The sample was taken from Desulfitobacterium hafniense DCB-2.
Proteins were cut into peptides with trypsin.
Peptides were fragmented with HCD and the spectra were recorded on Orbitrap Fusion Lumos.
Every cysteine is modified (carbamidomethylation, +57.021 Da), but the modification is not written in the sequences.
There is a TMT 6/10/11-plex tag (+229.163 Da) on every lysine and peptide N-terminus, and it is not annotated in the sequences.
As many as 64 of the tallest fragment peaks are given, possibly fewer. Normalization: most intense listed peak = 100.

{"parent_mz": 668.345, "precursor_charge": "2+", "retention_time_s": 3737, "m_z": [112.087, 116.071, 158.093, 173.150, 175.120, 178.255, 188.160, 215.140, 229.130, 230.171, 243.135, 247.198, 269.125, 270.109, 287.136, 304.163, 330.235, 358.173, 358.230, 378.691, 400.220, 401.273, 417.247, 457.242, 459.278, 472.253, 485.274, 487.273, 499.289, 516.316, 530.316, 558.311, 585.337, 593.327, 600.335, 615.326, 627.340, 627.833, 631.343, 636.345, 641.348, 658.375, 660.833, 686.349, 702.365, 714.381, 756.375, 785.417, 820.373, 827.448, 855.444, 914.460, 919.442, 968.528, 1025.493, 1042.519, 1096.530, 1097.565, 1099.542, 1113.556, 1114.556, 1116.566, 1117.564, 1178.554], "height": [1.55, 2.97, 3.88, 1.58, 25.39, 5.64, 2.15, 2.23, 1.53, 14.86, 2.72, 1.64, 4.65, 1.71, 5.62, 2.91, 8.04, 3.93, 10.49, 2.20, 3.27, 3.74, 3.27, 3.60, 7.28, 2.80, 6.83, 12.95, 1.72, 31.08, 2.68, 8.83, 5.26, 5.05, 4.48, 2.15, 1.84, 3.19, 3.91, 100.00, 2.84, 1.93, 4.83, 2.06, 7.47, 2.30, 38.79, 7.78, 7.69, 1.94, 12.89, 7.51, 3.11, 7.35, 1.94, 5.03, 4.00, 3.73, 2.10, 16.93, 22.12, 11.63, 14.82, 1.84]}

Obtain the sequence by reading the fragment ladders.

The precursor ion at m/z 668.345 carries charge 2+, so its neutral mass is 1334.675 Da.

y-ion series, C-terminus onward, starting at 19.018 (water plus a proton):
y1 175.120: +156.102 = R
y2 304.163: +129.043 = E
y3 417.247: +113.084 = L/I
y4 516.316: +99.069 = V
y5 631.343: +115.027 = D
The gap from the last y ion to the whole peptide (MH+) is 704.34, which corresponds to a gap, left open

Reading the b ions from the N-terminus, with a proton (1.007) as the start:
b1 358.230: +357.223 = Q with the terminal +229.16
b2 487.273: +129.043 = E
b3 558.311: +71.038 = A
b5 820.373: +262.062 = a gap that fits D + M(+15.99), or M + M (order open)
b6 919.442: +99.069 = V
(MH+ - H2O) less the final b ion: 398.23 = a gap, left open

Across the two ladders, b 558.311 to the complement of y 631.343: 147.04 = M(+15.99)

The spectrum matches QEAM(ox)DVLER, whose calculated mass is 1334.670 Da. Note that the steps do not separate L from I.

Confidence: 0.99
Fragment ions: imm. R-NH3 112.087, y1-NH3 158.093, y1 175.120, whole tag 230.171, y2-NH3 287.136, y2 304.163, a1 330.235, b1 358.230, y3-NH3 400.220, y3 417.247, a2 459.278, b2 487.273, y4-NH3 499.289, y4 516.316, a3 530.316, b3 558.311, y5 631.343, precursor-CH4SO^2+ 636.345, b4-CH4SO 641.348, y6-CH4SO 714.381, b5-CH4SO 756.375, y7-CH4SO 785.417, b5 820.373, b6-CH4SO 855.444, y8-CH4SO 914.460, b6 919.442, b7-CH4SO 968.528, b8-CH4SO 1097.565